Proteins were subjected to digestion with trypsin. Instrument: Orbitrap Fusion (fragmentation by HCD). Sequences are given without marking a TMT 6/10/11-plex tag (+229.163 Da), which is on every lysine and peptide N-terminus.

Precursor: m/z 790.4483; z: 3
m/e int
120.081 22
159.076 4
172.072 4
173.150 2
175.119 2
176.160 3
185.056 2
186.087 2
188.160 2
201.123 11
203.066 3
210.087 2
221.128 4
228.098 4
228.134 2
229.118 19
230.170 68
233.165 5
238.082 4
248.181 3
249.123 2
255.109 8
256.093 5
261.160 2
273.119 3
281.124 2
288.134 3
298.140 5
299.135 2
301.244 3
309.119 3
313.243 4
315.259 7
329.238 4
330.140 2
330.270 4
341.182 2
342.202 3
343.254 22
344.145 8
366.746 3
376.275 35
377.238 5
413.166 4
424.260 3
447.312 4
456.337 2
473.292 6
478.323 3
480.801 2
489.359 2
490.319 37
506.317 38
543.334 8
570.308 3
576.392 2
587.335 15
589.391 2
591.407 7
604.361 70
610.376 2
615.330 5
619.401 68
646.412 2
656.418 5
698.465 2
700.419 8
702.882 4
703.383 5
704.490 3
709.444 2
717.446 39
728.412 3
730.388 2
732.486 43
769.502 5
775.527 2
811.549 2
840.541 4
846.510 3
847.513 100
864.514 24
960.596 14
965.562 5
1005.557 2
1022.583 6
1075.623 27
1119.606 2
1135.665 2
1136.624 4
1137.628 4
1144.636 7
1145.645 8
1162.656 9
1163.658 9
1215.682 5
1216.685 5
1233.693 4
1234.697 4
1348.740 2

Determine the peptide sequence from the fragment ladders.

The 3+ precursor ion, m/z 790.4483, has neutral mass 2368.323 Da.

Series: y; read from: C-terminus; start: water plus a proton (19.018):
y1 376.275: +357.257 = K(+229.16)
y2 490.319: +114.044 = N
y3 604.361: +114.042 = N
y4 717.446: +113.085 = L/I
y5 864.514: +147.068 = F
y6 965.562: +101.048 = T
y7 1022.583: +57.021 = G
y8 1136.624: +114.041 = N
Intact peptide (MH+) less the final y ion: 1232.71 = residues not identified by this step

Start at 1.007 (a proton) and follow the b series from the N-terminus:
b1 343.254: +342.247 = L/I with the terminal +229.16
b2 506.317: +163.063 = Y
b3 619.401: +113.084 = L/I
b4 732.486: +113.085 = L/I
b5 847.513: +115.027 = D
b6 960.596: +113.083 = L/I
b7 1075.623: +115.027 = D
b8 1162.656: +87.033 = S
b9 1233.693: +71.037 = A

Peptide: LYLIDLDSANGTFLNNK | calculated mass: 2368.304 Da. Telling L from I takes more than these masses.

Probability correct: 90%
Peak labels:
immonium F	120.081
SA internal	159.076
NG internal	172.072
DS-H2O internal	185.056
AN internal	186.087
ID-CO internal	201.123
DS internal	203.066
TF-CO internal	221.128
LN internal	228.134
ID internal	229.118
intact tag	230.170
FL-CO internal	233.165
TF internal	249.123
SAN-H2O internal	255.109
FL internal	261.160
SAN internal	273.119
a1	315.259
SANG internal	330.140
LID internal	342.202
b1	343.254
DLD internal	344.145
y1	376.275
y2-NH3	473.292
a2	478.323
y2	490.319
b2	506.317
y3-NH3	587.335
a3	591.407
y3	604.361
b3	619.401
y4-NH3	700.419
a4	704.490
y4	717.446
b4	732.486
b5	847.513
y5	864.514
b6	960.596
y6	965.562
y7-NH3	1005.557
y7	1022.583
b7	1075.623
y8-NH3	1119.606
y8	1136.624
y8+i	1137.628
b8-H2O	1144.636
b8-H2O+i	1145.645
b8	1162.656
b8+i	1163.658
b9-H2O	1215.682
b9-H2O+i	1216.685
b9	1233.693
b9+i	1234.697